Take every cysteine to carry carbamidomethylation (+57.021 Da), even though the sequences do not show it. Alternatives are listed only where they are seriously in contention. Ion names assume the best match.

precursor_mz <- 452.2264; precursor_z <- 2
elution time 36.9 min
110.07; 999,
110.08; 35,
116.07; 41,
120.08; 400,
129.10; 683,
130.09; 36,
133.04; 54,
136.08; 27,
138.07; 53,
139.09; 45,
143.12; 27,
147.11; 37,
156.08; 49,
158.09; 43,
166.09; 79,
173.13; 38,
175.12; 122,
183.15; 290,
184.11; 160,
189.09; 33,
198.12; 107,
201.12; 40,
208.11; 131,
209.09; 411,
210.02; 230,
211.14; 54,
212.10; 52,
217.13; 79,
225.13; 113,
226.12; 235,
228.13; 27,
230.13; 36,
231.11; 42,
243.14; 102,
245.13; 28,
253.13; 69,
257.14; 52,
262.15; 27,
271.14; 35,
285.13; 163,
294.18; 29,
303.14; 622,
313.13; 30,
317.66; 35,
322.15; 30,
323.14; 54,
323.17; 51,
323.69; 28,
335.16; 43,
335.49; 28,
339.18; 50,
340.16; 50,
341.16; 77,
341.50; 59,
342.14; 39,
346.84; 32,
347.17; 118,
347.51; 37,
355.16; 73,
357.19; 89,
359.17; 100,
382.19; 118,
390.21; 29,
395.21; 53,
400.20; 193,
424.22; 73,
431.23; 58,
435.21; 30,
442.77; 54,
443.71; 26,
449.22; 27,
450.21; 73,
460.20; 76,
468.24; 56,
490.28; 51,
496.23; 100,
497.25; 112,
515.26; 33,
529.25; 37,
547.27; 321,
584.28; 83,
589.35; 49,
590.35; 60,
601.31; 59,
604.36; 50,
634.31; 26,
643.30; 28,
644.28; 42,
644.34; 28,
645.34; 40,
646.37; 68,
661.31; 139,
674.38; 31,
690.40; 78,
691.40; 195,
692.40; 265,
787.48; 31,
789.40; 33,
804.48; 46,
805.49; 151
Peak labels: y1 +F = 166.09, y2 +H = 303.14, y3 +F = 450.21, y4 +P = 547.27, y5 +N = 661.31, y6 +K = 789.40, y6²⁺ = 395.21, b2 +NK = 243.14, b3 +N = 357.19, b5 +PF = 601.31, y2-H2O = 285.13, y4-H2O = 529.25, y5-NH3 = 644.28, b2-H2O = 225.13, b2-NH3 = 226.12, b3-H2O = 339.18, b3-NH3 = 340.16, b5-NH3 = 584.28, precursor-NH3²⁺ = 443.71, int NPF = 359.17, int PFH = 382.19, int NPFH = 496.23, immonium H = 110.07, immonium F = 120.08
Top candidate: NKNPFHF
ID confidence: 99%
Mods: none
Elemental formula: C43H58N12O10
Calculated monoisotopic mass: 902.4399 Da
Cleavages seen: 6 of 6
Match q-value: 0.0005
Cleavage: one end was not made by the enzyme

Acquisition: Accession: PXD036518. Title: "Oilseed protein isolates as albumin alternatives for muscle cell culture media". Alkaline extraction (pH 12.5), acid precipitation (pH 4.5), resolubilization at pH 7.2, 3 kDa ultrafiltration; DTT/IAA, S-trap trypsin digestion; nanoLC C18 100-min gradient, Orbitrap Exploris 480 DDA. Sample conditions: organism: Glycine max; material: soybean protein isolate; extract: alkaline extraction, acid precipitation, soluble at pH 7.2, ultrafiltration 3 kDa. Proteolytic enzyme: trypsin. For these measurements the instrument was Orbitrap Exploris 480 and fragmentation was done by HCD.